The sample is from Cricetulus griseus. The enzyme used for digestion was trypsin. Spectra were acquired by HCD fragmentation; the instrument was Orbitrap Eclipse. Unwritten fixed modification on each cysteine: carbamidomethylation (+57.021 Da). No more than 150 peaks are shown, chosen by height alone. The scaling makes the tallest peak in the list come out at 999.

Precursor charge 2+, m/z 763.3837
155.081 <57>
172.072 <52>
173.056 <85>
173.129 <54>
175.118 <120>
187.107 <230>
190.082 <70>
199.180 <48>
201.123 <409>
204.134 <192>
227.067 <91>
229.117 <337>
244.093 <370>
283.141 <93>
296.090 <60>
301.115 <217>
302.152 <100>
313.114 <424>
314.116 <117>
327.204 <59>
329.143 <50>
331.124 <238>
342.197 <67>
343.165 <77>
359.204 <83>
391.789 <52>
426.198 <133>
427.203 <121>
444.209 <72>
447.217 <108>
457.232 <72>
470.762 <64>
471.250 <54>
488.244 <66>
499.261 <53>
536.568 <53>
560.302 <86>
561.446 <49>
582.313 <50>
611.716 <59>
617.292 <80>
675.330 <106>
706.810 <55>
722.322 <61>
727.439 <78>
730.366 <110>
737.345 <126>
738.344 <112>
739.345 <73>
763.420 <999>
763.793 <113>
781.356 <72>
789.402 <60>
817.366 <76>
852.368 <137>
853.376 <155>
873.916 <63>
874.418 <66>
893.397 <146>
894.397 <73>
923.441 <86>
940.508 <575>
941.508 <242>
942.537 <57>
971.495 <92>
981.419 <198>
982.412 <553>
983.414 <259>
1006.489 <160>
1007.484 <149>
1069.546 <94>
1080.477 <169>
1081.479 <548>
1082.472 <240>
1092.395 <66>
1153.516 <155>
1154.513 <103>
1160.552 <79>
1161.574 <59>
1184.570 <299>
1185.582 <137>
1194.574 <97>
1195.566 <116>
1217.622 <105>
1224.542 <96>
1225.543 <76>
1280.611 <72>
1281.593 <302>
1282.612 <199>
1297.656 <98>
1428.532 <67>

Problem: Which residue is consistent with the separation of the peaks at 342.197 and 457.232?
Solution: They sit 115.035 apart, and that matches aspartate (D) (residue mass 115.027).

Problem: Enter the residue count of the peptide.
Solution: The peptide is 13 residues long.

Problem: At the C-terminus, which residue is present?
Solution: Arginine, i.e. R.

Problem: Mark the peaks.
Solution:
ion	m/z
y1 +R	175.118
y3 +PS	359.204
y4 +E	488.244
y5 +E	617.292
y6 +L	730.366
y8 +PI	940.508
y8(2+)	470.762
y9 +E	1069.546
y10 +D	1184.570
y11 +I	1297.656
b2 +DI	229.117
b3 +I	342.197
b4 +D	457.232
y11-NH3	1280.611
a2	201.123
internal PILEE	582.313
y8 isotope	941.508
y10 isotope	1185.582

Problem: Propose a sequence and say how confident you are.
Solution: DIIDEPILEEPSR (90%)
Apparently also in the isolation window: DQSLVEDMNSMVR (2+, m/z 762.34): b2 244.093, b3 331.124, b4 444.209, y6 737.345, y7 852.368, y9 1080.477